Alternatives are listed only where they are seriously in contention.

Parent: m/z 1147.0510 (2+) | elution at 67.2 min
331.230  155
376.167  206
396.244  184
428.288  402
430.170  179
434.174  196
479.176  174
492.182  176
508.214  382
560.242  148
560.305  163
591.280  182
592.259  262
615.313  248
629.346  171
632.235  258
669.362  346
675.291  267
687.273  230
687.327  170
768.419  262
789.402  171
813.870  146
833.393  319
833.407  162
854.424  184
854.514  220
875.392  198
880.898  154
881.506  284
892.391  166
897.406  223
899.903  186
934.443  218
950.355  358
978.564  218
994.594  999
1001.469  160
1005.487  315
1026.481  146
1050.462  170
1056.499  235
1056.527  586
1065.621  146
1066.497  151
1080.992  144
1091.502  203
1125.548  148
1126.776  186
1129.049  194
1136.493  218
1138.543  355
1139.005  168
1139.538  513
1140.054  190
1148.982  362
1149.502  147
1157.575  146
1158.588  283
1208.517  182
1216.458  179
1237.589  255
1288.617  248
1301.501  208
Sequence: LQSFDEITAMTGDGVNDAPALK (0.85)
Modifications: none
Molecular formula: C98H157N25O36S
Monoisotopic mass: 2292.0944 Da
Mass error: -3.0 ppm
Matched intensity: 22%
Cleavages seen: 9 of 21
Taxon: Homo sapiens
Specificity: one end was not made by the enzyme
Order taken from the database: L1-Q2, S3-D5, E6-I7, G12-A18, A20-K22
Assigned peaks: y3 at 331.23, y4 at 428.29, int(SFDE) at 479.18, b5 at 591.28, b7 at 833.41, b8 at 934.44, b9 at 1005.49, y20^2+ at 1026.48, y11 at 1056.53, p-NH3^2+ at 1138.54, y12 at 1157.58, b11 at 1237.59, y13 at 1288.62

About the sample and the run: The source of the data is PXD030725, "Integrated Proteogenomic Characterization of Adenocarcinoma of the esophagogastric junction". Derived from Homo sapiens. The sample: material: esophagogastric junction tissue. Digestion enzyme: trypsin. The instrument used was autoflex.